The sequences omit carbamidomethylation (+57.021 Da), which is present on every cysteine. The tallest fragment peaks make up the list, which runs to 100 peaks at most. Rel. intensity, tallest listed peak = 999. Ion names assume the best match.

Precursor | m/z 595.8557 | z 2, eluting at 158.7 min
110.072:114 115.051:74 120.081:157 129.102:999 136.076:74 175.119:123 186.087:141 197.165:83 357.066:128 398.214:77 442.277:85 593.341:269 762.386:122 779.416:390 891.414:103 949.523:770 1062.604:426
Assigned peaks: y1 +R = 175.12, y5 = 593.34, y6 +W = 779.42, y8 +GL = 949.52, y9 +L = 1062.60, y6-NH3 = 762.39, Imm-F = 120.08
Suggested sequence: KLGLWGLFTR - near certain
Mods: none | Chemical formula: C58H91N15O12 | Precursor mass error: -0.3 ppm | Intensity explained: 55% | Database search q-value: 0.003 | Stretches of unproven order: G3-L4, G6-T9

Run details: Enzyme: trypsin. Recorded on Q Exactive.